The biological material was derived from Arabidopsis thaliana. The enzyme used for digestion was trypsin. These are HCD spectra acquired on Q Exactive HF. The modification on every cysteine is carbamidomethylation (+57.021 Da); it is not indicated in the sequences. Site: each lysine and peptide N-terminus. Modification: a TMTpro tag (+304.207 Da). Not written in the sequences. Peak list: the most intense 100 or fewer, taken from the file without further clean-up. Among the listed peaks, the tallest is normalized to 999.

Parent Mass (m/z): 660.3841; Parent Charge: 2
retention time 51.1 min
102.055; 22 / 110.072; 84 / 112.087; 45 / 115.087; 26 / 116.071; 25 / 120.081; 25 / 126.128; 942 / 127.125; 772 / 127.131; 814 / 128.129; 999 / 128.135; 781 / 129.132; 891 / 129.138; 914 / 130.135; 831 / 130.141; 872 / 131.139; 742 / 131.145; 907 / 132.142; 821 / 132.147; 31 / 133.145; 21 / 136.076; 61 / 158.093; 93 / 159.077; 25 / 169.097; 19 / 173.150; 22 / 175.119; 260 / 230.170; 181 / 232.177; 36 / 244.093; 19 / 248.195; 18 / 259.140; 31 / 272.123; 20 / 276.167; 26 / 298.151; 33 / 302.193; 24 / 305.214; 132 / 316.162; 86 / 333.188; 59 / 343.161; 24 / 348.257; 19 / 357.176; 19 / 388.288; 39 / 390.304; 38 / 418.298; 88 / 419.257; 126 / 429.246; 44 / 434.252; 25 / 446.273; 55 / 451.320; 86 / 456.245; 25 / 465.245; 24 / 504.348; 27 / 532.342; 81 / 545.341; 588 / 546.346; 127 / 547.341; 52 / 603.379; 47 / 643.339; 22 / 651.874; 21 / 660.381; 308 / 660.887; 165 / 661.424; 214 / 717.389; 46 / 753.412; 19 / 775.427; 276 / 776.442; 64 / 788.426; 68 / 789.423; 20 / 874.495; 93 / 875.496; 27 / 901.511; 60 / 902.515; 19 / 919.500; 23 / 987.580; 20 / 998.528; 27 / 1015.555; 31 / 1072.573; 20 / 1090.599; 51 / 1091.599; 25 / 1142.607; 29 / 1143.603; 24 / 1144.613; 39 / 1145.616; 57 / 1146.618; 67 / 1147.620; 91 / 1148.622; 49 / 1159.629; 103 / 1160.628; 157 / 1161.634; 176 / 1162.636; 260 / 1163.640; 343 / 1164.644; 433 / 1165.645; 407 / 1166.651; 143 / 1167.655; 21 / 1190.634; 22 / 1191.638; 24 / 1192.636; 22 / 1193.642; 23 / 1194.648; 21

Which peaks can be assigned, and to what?
112.087 is Imm-R-NH3; 126.128 is reporter ion; 127.125 is reporter ion; 127.131 is reporter ion; 128.129 is reporter ion; 128.135 is reporter ion; 129.132 is reporter ion; 129.138 is reporter ion; 130.135 is reporter ion; 130.141 is reporter ion; 131.139 is reporter ion; 131.145 is reporter ion; 132.142 is reporter ion; 132.147 is reporter ion; 133.145 is reporter ion; 158.093 is y1-NH3; 175.119 is y1; 244.093 is internal AGD; 259.140 is y2-NH3; 272.123 is internal GDV; 276.167 is y2; 305.214 is cleaved tag; 316.162 is y3-NH3; 333.188 is y3; 343.161 is internal AGDV; 357.176 is internal LAGD; 419.257 is b1; 429.246 is y4-NH3; 446.273 is y4; 504.348 is a2; 532.342 is b2; 545.341 is y5; 546.346 is y5 iso1; 603.379 is b3; 643.339 is y6-NH3; 651.874 is prec-NH3^2; 660.381 is prec^2; 660.887 is prec^2 iso1; 717.389 is y7; 775.427 is b5; 788.426 is y8; 789.423 is y8 iso1; 874.495 is b6; 875.496 is b6 iso1; 901.511 is y9; 902.515 is y9 iso1; 987.580 is b7

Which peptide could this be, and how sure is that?
NLAGDVIGTR (0.99)

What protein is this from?
Chlorophyll a-b binding protein CP29.1, chloroplastic (LHCB4.1, Q07473), residues 104 to 113 (shared; other genes: 1).

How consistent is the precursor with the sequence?
Calculated m/z: 660.3838; error: +0.5 ppm.

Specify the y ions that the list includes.
y1, y2, y3, y4, y5, y7, y8 and y9.